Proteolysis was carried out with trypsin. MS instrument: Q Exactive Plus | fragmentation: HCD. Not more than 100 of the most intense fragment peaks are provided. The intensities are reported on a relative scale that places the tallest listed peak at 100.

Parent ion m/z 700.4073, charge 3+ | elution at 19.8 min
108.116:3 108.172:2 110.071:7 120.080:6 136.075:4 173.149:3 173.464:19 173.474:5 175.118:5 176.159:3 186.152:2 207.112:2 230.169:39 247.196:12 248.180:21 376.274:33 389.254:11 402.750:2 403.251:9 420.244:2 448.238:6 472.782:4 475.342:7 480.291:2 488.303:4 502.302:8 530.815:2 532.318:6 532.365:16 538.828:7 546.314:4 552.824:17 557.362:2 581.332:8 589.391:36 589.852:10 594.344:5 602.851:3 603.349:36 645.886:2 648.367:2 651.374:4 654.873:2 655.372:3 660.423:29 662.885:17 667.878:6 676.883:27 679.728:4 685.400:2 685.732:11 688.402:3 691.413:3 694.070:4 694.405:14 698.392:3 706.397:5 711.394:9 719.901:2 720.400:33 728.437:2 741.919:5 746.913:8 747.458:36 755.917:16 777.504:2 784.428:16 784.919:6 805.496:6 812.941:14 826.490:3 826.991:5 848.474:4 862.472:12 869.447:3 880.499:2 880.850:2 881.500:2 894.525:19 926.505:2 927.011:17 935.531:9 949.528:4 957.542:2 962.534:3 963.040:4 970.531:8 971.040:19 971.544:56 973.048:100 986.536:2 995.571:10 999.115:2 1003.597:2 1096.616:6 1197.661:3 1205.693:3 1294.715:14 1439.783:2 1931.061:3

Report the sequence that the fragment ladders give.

Precursor m/z = 700.4073, charge = 3+, neutral mass = 2098.200 Da.

y series, read from the C-terminus, starting from water plus a proton (19.018):
y1 376.274: +357.256 = K(+229.16)
y2 475.342: +99.068 = V
y3 532.365: +57.023 = G
y4 589.391: +57.026 = G
y5 660.423: +71.032 = A
y6 747.458: +87.035 = S
y7 894.525: +147.067 = F
y8 995.571: +101.046 = T
y9 1096.616: +101.045 = T
y10 1197.661: +101.045 = T
y11 1294.715: +97.054 = P
The whole peptide (MH+) lies 804.49 above the last y ion, matching unidentified residues

b series, reading in from the N-terminus, initial value a proton (1.007):
b? 448.238: +447.231 = a gap that could be A + M(+15.99), or M + S, after taking off the terminal +229.16
b? 805.496: +357.258 = K(+229.16)
b? 1003.597: +198.101 = a gap that could be P + T
b? 1205.693: +202.096 = a gap that could be A + M, or T + T
b? 1439.783: +234.090 = a gap that could be A + Y, or F + S

The steps fix [447.231]K(+229.16)PTTTFSAGGVK(+229.16), where a mass stands for residues that they leave open.

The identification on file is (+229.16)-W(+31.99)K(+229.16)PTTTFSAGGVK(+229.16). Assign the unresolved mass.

The gap of 447.231 is (+229.16)-W(+31.99), calculated 447.232.
Its calculated mass is 2098.203 Da, and the precursor gives 2098.200.

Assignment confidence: 90%
Fragment assignments:
immonium F	120.08
tag ion	230.17
y_1	376.27
b_2(2+)	403.25
a_1	420.24
b_1	448.24
y_2	475.34
b_4(2+)	502.30
y_3	532.37
b_5(2+)	552.82
y_4	589.39
b_6-H2O(2+)	594.34
b_6(2+)	603.35
y_5	660.42
b_7-H2O(2+)	667.88
b_7(2+)	676.88
p-H2O(3+)	694.41
b_8-H2O(2+)	711.39
b_8(2+)	720.40
b_9-H2O(2+)	746.91
y_6	747.46
b_9(2+)	755.92
a_2	777.50
b_10(2+)	784.43
b_2	805.50
b_11(2+)	812.94
y_12(2+)	826.49
y_12(2+) iso1	826.99
b_12(2+)	862.47
y_7	894.53
y_8	995.57
b_4	1003.60
y_9	1096.62
y_10	1197.66
b_6	1205.69
y_11	1294.72
b_8	1439.78